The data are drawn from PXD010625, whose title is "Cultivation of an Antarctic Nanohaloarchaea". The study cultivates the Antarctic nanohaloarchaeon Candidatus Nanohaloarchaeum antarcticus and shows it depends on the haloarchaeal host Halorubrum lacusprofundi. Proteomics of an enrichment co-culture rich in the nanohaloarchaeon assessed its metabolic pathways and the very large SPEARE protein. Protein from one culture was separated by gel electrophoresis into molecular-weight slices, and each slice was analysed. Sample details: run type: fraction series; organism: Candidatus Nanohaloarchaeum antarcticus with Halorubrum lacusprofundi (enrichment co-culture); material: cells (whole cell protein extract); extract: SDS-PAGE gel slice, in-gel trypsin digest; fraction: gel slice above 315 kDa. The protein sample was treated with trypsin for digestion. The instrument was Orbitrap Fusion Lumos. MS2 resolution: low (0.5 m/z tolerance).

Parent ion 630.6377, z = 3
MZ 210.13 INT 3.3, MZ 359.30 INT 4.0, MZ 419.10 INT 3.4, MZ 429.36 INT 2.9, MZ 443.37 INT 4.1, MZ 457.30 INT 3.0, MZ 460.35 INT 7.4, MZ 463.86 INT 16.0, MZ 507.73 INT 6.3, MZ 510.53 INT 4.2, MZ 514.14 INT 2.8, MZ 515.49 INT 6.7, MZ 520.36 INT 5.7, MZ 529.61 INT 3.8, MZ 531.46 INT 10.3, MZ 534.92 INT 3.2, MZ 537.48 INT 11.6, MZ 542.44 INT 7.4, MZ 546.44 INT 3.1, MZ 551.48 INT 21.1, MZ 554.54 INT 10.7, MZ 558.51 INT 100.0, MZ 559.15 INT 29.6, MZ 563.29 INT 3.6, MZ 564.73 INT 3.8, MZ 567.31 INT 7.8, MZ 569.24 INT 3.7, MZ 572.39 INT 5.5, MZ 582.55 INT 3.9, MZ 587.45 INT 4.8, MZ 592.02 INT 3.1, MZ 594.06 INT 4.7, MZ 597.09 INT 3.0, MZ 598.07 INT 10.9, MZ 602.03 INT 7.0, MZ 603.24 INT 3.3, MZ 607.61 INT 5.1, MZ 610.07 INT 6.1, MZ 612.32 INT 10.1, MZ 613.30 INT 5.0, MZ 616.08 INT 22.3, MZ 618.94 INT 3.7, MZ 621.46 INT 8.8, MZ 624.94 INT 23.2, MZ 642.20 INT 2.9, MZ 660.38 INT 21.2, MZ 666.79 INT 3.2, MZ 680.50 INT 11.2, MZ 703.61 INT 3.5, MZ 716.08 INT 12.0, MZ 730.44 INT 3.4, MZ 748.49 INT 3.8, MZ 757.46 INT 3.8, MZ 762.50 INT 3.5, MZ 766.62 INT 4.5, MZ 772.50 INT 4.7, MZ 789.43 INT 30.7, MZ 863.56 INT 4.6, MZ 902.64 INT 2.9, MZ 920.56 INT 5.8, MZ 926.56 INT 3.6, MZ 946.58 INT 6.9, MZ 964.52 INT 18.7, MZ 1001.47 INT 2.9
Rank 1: TDIRFETTHEEATPSR
Conf.: very high
Could also be: none in contention
PTMs: none | Elemental formula: C79H124N24O30 | Calculated mass: 1888.8915 Da | Bonds covered: 9 of 15 | Observed mass: 1888.891 Da
Fragment matches:
y3+: 359.30
y4+: 460.35
y5+: 531.46
y6+: 660.38
y7+: 789.43
y8+: 926.56
y8++: 463.86
y14+++: 558.51
b6+: 762.50
b7+: 863.56
b8+: 964.52
b9++: 551.48
b10++: 616.08
b11++: 680.50
b12++: 716.08
precursor-H2O+++: 624.94